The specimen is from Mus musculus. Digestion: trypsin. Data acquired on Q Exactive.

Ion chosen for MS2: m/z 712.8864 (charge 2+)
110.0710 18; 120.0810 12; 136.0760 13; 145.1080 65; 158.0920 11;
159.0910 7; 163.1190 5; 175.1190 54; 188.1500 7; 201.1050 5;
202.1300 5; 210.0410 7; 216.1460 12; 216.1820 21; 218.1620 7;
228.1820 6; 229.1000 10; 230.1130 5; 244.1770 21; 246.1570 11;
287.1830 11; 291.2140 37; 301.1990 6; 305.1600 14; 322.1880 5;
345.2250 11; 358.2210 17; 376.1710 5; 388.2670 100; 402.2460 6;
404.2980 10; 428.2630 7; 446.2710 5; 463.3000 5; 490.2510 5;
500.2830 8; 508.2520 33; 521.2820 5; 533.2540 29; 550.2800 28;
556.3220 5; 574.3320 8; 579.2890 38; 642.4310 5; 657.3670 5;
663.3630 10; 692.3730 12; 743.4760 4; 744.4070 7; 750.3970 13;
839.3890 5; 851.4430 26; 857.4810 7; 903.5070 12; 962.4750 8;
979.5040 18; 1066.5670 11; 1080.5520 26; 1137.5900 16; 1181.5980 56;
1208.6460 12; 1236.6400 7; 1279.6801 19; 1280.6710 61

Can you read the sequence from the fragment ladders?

The precursor sits at m/z 712.8864 with charge 2+, so the neutral mass is 1423.758 Da.

y ladder, read from the C-terminal end, beginning with water plus a proton (19.018):
y1 175.1190: +156.1012 = R
y2 322.1880: +147.0690 = F
y4 550.2800: +228.0920 = a gap that could be D + L/I, or E + V, or M + P, or N + N
y5 663.3630: +113.0830 = L/I
y6 750.3970: +87.0340 = S
y7 851.4430: +101.0460 = T
y8 979.5040: +128.0610 = Q
y9 1080.5520: +101.0480 = T
y10 1181.5980: +101.0460 = T
Remainder from the last y ion to MH+: 243.17 = V with the terminal +144.10

b ladder from the N-terminus, baseline proton = 1.007:
b1 244.1770: +243.1697 = V with the terminal +144.10
b2 345.2250: +101.0480 = T
b3 446.2710: +101.0460 = T
b4 574.3320: +128.0610 = Q

What the steps support is (itraq4)-VTTQTSL<228.0920>FR; they leave the rest open. L is written for L/I.

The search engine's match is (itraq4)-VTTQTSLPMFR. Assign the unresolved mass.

228.0920 Da is PM, whose residues add up to 228.093.
Peptide mass: 1423.762 Da (calculated).

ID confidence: 99%
Assignments:
120.0810: imm. F
145.1080: cleaved tag
158.0920: y1-NH3
175.1190: y1
216.1820: a1
244.1770: b1
305.1600: y2-NH3
322.1880: y2
345.2250: b2
376.1710: int. PMF
428.2630: b3-H2O
446.2710: b3
490.2510: y8 2+
533.2540: y4-NH3
550.2800: y4
556.3220: b4-H2O
574.3320: b4
657.3670: b5-H2O
663.3630: y5
744.4070: b6-H2O
750.3970: y6
851.4430: y7
857.4810: b7-H2O
962.4750: y8-NH3
979.5040: y8
1080.5520: y9
1181.5980: y10